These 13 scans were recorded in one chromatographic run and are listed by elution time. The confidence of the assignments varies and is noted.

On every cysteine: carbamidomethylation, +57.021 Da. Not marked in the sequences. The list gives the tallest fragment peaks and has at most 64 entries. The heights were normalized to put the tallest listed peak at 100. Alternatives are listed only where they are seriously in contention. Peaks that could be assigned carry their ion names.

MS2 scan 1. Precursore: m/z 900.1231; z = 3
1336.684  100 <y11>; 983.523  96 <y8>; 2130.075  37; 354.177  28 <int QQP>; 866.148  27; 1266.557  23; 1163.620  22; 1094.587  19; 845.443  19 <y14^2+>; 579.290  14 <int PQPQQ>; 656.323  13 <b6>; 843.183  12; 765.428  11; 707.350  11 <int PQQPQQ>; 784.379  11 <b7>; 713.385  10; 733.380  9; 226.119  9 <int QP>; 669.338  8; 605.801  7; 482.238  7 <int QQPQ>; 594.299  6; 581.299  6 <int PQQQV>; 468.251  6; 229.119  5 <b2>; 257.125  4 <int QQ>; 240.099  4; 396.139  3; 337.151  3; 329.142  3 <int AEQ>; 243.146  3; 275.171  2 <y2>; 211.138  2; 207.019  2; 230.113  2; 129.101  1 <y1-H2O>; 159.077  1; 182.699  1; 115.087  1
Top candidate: VEVAEQQPQPQQPQQPQQQVQQK 90%
Theoretical neutral mass: 2697.3471 Da
Intensity explained: 60%
Bond coverage: 7 of 22
Observed mass: 2697.347 Da

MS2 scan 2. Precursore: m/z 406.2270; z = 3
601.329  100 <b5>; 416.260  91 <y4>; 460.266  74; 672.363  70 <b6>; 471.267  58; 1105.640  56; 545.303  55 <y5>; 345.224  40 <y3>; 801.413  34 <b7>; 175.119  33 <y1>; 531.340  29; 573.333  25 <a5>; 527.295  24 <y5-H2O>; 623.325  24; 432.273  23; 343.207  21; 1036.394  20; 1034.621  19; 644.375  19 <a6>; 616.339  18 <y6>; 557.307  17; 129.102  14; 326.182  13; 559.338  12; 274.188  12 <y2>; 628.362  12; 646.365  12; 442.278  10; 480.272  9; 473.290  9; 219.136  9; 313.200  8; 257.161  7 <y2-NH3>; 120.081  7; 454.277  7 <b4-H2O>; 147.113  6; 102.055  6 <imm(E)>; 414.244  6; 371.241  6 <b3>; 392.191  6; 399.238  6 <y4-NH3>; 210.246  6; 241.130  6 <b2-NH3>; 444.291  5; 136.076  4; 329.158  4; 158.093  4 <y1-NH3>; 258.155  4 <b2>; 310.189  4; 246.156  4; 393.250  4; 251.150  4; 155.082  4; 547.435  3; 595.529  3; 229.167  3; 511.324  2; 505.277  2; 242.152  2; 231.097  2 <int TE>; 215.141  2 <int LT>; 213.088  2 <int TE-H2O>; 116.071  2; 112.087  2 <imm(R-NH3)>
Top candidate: TRLTEAEAAVR 99%
Theoretical neutral mass: 1215.6571 Da
Intensity explained: 52%
Bond coverage: 8 of 10
Observed mass: 1215.659 Da

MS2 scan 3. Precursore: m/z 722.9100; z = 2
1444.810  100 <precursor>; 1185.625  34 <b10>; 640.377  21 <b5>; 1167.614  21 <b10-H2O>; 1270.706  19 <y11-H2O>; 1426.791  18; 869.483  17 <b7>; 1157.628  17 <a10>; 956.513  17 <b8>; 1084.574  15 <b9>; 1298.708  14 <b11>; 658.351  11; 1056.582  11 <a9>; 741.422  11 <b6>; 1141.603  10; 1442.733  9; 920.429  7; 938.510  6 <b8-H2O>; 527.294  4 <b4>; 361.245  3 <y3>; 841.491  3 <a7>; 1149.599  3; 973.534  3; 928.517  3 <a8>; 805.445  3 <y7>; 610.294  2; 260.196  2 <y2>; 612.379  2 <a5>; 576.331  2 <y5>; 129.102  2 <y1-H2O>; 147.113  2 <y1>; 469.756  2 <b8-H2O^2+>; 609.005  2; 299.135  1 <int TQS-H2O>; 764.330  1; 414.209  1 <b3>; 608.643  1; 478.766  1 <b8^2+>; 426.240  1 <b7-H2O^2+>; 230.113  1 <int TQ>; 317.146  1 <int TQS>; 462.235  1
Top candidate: RQELITQSQTLK 99%
Theoretical neutral mass: 1443.8045 Da
Intensity explained: 83%
Bond coverage: 9 of 11
Observed mass: 1443.805 Da

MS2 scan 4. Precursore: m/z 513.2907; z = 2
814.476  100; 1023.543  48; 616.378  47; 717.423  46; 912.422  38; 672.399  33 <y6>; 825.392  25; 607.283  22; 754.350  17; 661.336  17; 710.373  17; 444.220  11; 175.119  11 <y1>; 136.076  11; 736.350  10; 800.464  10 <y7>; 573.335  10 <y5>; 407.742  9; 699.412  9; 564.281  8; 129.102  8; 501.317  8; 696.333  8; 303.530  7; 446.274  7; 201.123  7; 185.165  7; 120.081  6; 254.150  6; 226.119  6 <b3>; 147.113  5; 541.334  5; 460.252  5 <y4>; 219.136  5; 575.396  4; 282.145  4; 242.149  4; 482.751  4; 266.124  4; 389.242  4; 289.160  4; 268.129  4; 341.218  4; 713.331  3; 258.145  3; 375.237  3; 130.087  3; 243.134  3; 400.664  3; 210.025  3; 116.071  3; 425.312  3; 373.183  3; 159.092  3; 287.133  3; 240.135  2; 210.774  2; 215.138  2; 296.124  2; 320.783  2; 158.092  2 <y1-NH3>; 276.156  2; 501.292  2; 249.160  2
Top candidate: GAPQVLLGDR 90%
Theoretical neutral mass: 1024.5665 Da
Intensity explained: 11%
Bond coverage: 5 of 9
Observed mass: 1024.567 Da
Probably mixed in: LSAFYGPDR/2 at m/z 513.26, with b2 201.123, y4 444.220, y5 607.283, y6 754.350, y7 825.392, y8 912.422

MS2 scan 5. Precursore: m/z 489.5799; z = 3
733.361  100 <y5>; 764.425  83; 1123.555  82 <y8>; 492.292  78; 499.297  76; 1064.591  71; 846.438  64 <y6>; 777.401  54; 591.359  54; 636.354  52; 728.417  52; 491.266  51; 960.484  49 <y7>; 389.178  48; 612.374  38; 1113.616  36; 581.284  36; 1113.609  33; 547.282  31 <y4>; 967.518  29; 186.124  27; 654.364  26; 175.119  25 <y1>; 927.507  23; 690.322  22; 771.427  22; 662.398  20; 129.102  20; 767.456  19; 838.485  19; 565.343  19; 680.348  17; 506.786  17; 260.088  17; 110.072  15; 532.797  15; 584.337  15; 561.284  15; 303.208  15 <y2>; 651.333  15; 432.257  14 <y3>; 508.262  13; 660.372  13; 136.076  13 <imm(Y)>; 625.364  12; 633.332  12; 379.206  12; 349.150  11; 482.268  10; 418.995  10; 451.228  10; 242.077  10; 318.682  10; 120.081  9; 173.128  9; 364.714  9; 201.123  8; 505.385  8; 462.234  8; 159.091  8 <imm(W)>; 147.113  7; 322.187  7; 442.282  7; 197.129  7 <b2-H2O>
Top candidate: LTEYNLWDEKR 99%
Theoretical neutral mass: 1465.7201 Da
Intensity explained: 23%
Bond coverage: 8 of 10
Observed mass: 1465.718 Da

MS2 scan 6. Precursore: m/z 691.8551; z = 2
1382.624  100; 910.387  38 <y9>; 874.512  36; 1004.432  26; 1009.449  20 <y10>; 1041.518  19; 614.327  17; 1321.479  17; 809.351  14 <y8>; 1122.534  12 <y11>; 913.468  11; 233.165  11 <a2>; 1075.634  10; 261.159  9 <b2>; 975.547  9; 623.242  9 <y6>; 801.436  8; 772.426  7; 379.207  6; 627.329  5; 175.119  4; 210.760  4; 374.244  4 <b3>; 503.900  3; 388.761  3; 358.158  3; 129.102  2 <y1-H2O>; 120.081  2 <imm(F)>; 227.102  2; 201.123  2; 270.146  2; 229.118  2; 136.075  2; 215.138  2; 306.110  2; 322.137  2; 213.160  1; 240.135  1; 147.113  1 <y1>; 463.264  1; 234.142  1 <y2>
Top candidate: FILVTSVGCGDSK 99%
Theoretical neutral mass: 1381.6912 Da
Intensity explained: 29%
Bond coverage: 7 of 12
Observed mass: 1381.696 Da

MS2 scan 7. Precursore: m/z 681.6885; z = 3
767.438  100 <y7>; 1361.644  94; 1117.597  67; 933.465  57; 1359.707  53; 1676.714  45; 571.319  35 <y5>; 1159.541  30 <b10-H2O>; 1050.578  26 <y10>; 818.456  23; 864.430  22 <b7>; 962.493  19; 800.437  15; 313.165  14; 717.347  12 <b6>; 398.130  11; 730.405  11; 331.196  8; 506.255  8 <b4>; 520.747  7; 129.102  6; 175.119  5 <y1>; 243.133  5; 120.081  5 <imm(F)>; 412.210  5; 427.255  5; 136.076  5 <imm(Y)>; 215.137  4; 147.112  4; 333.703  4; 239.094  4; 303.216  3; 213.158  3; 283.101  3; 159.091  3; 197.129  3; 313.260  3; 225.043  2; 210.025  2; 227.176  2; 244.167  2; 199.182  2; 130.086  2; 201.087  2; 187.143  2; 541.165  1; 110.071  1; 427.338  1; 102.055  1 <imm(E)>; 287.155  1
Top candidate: KYVDPNFEPSVPVPEVAR 90%
Theoretical neutral mass: 2042.0473 Da
Intensity explained: 33%
Bond coverage: 7 of 17
Observed mass: 2042.044 Da

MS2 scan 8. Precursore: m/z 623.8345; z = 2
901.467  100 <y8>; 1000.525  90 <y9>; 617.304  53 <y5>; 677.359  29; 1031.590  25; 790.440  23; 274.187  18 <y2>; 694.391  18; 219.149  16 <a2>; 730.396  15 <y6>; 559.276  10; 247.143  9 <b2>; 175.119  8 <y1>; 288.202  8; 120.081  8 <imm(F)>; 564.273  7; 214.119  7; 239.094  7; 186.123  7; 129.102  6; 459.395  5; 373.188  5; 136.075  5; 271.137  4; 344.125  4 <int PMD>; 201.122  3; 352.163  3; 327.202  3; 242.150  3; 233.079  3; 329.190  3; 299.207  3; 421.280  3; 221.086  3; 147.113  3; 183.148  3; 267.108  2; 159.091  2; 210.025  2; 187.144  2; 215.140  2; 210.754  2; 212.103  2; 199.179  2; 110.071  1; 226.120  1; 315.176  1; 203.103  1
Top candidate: VFVGNLPMDVR 99%
Theoretical neutral mass: 1245.6540 Da
Intensity explained: 60%
Bond coverage: 6 of 10
Observed mass: 1245.654 Da

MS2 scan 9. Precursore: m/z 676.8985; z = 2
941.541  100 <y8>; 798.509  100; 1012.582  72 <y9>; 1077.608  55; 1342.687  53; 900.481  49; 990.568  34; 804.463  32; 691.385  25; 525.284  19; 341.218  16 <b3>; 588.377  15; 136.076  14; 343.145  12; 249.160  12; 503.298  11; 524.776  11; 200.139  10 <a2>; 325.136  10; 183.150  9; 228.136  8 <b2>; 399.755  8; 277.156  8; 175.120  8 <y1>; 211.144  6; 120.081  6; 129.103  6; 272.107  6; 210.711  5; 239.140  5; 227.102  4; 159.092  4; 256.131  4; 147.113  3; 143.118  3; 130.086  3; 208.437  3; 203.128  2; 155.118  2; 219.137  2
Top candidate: NLLAPESVLQLR 90%
Theoretical neutral mass: 1351.7823 Da
Intensity explained: 29%
Bond coverage: 4 of 11
Observed mass: 1351.782 Da

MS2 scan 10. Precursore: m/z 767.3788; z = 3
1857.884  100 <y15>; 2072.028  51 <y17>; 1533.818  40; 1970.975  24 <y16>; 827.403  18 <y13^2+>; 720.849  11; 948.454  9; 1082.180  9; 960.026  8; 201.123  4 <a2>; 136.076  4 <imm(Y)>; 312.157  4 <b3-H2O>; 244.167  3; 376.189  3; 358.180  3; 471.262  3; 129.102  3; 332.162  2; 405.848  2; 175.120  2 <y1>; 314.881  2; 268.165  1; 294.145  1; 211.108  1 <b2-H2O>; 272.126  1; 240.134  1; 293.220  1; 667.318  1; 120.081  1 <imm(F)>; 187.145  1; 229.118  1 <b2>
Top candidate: EVTLGFVDLMRDDYVEKDR 90%
Theoretical neutral mass: 2299.1154 Da
Intensity explained: 66%
Bond coverage: 5 of 18
Observed mass: 2299.115 Da

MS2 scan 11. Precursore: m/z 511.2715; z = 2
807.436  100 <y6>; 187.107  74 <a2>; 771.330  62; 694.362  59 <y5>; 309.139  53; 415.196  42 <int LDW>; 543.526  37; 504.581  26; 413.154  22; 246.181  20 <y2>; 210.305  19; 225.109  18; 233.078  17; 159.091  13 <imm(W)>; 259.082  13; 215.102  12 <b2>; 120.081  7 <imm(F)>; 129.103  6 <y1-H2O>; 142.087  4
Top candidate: DVLDWFVK 90%
Theoretical neutral mass: 1020.5280 Da
Intensity explained: 55%
Bond coverage: 3 of 7
Observed mass: 1020.528 Da

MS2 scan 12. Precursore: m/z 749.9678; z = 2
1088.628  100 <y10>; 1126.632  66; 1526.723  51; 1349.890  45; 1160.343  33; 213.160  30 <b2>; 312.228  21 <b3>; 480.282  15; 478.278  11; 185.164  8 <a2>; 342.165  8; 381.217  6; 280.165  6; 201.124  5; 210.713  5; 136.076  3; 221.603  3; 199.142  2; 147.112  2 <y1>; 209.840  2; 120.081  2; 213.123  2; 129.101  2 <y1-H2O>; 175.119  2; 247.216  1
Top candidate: LVVVPTVTVLTVMK 90%
Theoretical neutral mass: 1497.9204 Da
Intensity explained: 38%
Bond coverage: 4 of 13
Observed mass: 1497.921 Da

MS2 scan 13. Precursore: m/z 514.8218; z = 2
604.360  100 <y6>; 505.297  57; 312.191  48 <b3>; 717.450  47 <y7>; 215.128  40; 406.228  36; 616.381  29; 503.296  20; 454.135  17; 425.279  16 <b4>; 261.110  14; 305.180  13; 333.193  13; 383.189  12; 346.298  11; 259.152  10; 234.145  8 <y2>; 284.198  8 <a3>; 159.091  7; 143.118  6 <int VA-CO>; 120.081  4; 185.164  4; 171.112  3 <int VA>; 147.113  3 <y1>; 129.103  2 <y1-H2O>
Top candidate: (ac)-VVALASIVSK 40%; else (ac)-VVLAASIVSK 35%
Observed mass: 1027.629 Da

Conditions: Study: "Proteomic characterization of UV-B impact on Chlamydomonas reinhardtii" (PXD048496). The sample was prepared from Chlamydomonas reinhardtii. Cells disrupted with glass beads; membrane-enriched pellet solubilized in SDS/Laemmli, stacked in NuPAGE gel, in-gel trypsin digestion; nanoLC-MS/MS on a C18 column with 120-min gradient, Q Exactive HF, label-free. Conditions of this sample: material: cells, membrane-enriched pellet; treatment: UV-B; time: 16 h; medium: High Salt Medium. Enzyme: trypsin. Instrument of acquisition: Q Exactive HF.